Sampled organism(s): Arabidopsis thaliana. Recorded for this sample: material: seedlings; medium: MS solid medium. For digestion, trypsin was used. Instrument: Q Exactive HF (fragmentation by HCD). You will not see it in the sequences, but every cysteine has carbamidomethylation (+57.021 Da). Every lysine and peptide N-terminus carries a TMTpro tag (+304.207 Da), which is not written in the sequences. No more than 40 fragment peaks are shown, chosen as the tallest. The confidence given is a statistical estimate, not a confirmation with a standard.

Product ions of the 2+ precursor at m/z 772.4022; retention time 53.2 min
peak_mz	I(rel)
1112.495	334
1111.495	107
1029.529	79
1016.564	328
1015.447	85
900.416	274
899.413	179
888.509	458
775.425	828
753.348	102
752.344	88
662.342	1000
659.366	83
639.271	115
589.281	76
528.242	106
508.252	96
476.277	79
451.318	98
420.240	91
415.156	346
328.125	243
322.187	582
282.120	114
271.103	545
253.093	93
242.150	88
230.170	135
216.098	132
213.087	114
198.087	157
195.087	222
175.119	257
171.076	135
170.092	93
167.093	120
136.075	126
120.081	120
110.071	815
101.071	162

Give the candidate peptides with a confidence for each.
GNADIIQISGHD (very strong)

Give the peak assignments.
101.071 (Imm-Q); 110.071 (Imm-H); 167.093 (internal GH-CO); 195.087 (internal GH); 242.150 (internal IQ); 253.093 (y(2)-H2O); 271.103 (y(2)); 282.120 (internal SGH); 328.125 (y(3)); 415.156 (y(4)); 476.277 (b(2)); 528.242 (y(5)); 639.271 (y(6)-NH3); 662.342 (b(4)); 775.425 (b(5)); 888.509 (b(6)); 1016.564 (b(7))